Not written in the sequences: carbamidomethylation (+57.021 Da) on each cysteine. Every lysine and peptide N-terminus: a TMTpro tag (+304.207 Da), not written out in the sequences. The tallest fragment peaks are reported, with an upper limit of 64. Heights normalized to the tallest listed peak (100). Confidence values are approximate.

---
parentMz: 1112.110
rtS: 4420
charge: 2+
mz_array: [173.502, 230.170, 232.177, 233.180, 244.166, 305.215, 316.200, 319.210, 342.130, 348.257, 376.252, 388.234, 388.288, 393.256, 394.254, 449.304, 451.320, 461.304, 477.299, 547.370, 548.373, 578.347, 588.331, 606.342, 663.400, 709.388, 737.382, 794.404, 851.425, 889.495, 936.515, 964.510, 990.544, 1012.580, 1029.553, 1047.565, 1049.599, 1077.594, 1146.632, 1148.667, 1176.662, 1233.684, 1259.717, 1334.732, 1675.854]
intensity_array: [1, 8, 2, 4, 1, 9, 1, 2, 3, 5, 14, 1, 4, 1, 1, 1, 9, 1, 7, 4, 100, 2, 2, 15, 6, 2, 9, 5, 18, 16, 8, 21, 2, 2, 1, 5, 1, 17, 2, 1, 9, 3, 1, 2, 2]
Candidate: ATEMGGILVGTPEDPK (99%)
Molecular formula: C85[13C]14H165N19[15N]4O31S
Calculated monoisotopic mass: 2222.2114 Da
Explained intensity: 90%
Backbone bonds with an ion: 14 of 15
Source protein: Bifunctional epoxide hydrolase 2 (Ephx2, P80299)
Location: 421-436
Species: Rattus norvegicus
Precursor neutral mass: 2222.205 Da
Order not fixed by the main ion series: P12-E13
Peak identities:
* 305.215 = cleaved tag
* 342.130 = internal PED
* 348.257 = a_1
* 376.252 = b_1
* 449.304 = a_2
* 451.320 = y_1
* 477.299 = b_2
* 548.373 = y_2
* 578.347 = a_3
* 588.331 = b_3-H2O
* 606.342 = b_3
* 663.400 = y_3
* 709.388 = a_4
* 737.382 = b_4
* 794.404 = b_5
* 851.425 = b_6
* 889.495 = y_5
* 936.515 = a_7
* 964.510 = b_7
* 990.544 = y_6
* 1029.553 = y_7-H2O
* 1047.565 = y_7
* 1049.599 = a_8
* 1077.594 = b_8
* 1146.632 = y_8
* 1148.667 = a_9
* 1176.662 = b_9
* 1233.684 = b_10
* 1259.717 = y_9
* 1334.732 = b_11
* 1675.854 = b_14

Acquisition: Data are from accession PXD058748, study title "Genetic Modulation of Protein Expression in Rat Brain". Sample: Rattus norvegicus. Conditions of this sample: material: whole brain. The protein sample was treated with trypsin for digestion. Measured on Orbitrap Fusion (HCD).